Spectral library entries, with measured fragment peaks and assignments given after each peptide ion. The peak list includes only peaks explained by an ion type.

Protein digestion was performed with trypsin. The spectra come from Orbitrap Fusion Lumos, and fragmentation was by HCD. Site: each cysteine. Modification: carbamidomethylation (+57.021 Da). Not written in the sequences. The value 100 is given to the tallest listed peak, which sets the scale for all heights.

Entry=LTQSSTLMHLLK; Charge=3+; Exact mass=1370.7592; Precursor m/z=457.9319
#M/Z  Abund  assignment
101.071  12  imm Q
129.103  54  y(1)-H2O+
130.088  37  y(1)-NH3+
147.114  54  y(1)+
187.146  77  y(3)++
197.130  34  b(2)-H2O+
215.141  43  b(2)+
260.199  44  y(2)+
373.284  32  y(3)+
382.194  39  int(LMH)
428.266  100  y(7)++
495.279  19  int(LMHL)
510.345  40  y(4)+
570.817  18  y(10)-NH3++
641.389  47  y(5)+
754.468  31  y(6)+
855.527  25  y(7)+
942.554  26  y(8)+
1029.583  57  y(9)+
END
Reliability: 0.99

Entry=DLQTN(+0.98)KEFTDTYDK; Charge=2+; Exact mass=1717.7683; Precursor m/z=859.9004
#M/Z  Abund  assignment
101.071  29  imm Q
120.081  32  imm F
129.103  50  y(1)-H2O+
130.087  31  y(1)-NH3+
136.076  66  imm Y
147.113  61  y(1)+
201.124  100  a(2)+
229.120  59  b(2)+
230.115  26  int(QT)
242.151  34  int(LQ)
262.141  83  y(2)+
526.254  82  y(4)+
681.803  35  y(11)++
736.830  35  y(12)-H2O++
742.334  33  y(6)+
802.367  28  y(13)++
1018.453  32  y(8)+
1261.576  37  y(10)+
1362.625  41  y(11)+
END
Reliability: 0.98

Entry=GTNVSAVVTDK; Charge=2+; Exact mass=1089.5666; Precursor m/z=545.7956
#M/Z  Abund  assignment
129.103  3  y(1)-H2O+
131.083  6  a(2)+
141.067  7  b(2)-H2O+
147.114  4  y(1)+
159.078  8  b(2)+
173.130  33  int(VT-CO)
186.125  15  int(NV-CO)
201.125  13  int(VT)
214.120  6  int(NV)
245.126  2  a(3)+
255.111  15  b(3)-H2O+
258.147  8  int(VSA)
262.142  6  y(2)+
273.122  19  b(3)+
344.196  10  a(4)+
345.180  2  y(3)-H2O+
354.180  3  b(4)-H2O+
357.216  7  int(VSAV)
363.191  26  y(3)+
372.191  7  b(4)+
442.195  2  b(5)-NH3+
462.260  20  y(4)+
536.787  3  precursor-H2O++
561.330  13  y(5)+
632.368  24  y(6)+
701.390  3  y(7)-H2O+
719.400  100  y(7)+
818.470  21  y(8)+
915.491  5  y(9)-NH3+
932.513  15  y(9)+
END
Reliability: 0.99